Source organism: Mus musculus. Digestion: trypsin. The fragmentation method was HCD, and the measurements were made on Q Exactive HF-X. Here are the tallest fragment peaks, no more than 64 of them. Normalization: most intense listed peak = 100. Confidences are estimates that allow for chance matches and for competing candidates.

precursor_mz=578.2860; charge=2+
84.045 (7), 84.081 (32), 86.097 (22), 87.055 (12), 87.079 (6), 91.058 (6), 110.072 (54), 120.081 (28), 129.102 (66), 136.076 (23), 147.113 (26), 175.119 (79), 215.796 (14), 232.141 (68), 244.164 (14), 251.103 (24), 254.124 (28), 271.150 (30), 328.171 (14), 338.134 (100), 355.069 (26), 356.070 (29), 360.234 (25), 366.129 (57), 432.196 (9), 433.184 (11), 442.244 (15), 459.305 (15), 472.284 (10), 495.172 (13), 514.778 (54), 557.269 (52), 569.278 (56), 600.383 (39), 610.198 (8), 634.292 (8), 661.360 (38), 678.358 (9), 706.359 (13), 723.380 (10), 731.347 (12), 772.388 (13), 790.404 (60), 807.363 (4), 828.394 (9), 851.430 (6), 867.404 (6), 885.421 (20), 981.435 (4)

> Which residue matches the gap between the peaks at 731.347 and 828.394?
Observed difference: 97.047. Matching residue: proline (P). Residue mass: 97.053.

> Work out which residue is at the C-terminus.
R = arginine.

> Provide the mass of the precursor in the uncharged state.
A neutral mass of 1154.557 Da follows from (m/z − 1.00728) × 2.

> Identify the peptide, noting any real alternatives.
NRGPPPSW[Dioxidation]GR (90%)

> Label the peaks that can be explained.
175.119 y1 | 232.141 y2 | 569.278 prec-H2O 2+ | 271.150 b2 | 254.124 b2-NH3 | 885.421 y8 | 328.171 b3 | 706.359 b7 | 731.347 y6 | 87.055 a1 | 433.184 y3-NH3 | 828.394 y7 | 432.196 y3-H2O | 634.292 y5 | 867.404 y8-H2O | 981.435 b9

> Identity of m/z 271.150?
For m/z 271.150, the assignment is b2: the first 2 residues (NR), charge 1+.

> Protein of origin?
Serine/arginine-rich splicing factor 3 (Srsf3, P84104), residues 89 to 98.

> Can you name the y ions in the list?
y1, y2, y5, y6, y7 and y8.

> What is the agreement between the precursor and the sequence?
Referenced to the computed m/z of 578.2863, the error is -0.6 ppm.